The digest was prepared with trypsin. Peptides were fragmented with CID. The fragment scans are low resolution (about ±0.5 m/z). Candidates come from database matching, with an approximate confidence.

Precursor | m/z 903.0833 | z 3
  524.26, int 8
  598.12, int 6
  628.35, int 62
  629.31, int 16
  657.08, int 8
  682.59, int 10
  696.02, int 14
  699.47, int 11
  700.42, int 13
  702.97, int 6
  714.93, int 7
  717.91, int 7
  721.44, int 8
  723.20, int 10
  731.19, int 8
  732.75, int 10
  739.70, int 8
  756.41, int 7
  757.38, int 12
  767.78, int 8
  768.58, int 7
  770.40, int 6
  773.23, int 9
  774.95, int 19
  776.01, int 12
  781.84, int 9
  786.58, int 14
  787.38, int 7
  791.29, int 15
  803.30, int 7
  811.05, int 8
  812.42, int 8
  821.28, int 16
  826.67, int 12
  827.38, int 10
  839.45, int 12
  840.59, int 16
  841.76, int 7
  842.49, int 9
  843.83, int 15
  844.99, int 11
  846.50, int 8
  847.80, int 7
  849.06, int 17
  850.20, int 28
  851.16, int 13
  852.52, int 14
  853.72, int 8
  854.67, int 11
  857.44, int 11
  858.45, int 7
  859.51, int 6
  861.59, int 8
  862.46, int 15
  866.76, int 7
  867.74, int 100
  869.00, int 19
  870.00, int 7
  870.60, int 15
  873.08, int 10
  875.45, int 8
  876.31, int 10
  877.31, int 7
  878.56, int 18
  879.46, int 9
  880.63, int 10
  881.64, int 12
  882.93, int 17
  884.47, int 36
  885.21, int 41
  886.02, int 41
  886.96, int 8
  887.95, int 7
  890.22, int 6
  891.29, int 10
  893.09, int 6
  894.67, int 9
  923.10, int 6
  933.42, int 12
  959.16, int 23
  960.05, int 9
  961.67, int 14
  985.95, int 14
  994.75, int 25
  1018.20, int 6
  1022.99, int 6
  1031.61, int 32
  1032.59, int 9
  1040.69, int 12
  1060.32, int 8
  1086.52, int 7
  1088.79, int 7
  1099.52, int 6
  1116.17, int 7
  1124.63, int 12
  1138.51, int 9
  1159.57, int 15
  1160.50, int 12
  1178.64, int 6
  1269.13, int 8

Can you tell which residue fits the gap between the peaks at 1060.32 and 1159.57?
It works out to 99.25, which fits valine (V) (residue mass 99.07).

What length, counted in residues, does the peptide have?
27 residues.

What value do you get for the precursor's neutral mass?
First m/z − 1.00728, then × 3: 2706.228 Da.

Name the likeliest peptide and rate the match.
NC[Carbamidomethyl]SAASEAPTAVNQQSSAFSAPAPSTR
Chance of being right: 0.99

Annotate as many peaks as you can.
[(628.35, "y(6)"), (629.31, "y(6) isotope"), (699.47, "y(7)"), (717.91, "y(14)++"), (774.95, "y(15)++"), (786.58, "y(8)"), (787.38, "y(8) isotope"), (791.29, "b(8)"), (852.52, "b(17)++"), (933.42, "y(9)"), (959.16, "y(19)++"), (961.67, "b(19)++"), (994.75, "y(20)++"), (1031.61, "b(21)-H2O++"), (1040.69, "b(21)++"), (1060.32, "b(11)"), (1124.63, "b(23)++"), (1159.57, "b(12)"), (1160.50, "b(12) isotope"), (1178.64, "y(12)")]

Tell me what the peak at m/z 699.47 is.
The peak at m/z 699.47 is assigned to y(7), which represents the last 7 residues (APAPSTR), charge 1+.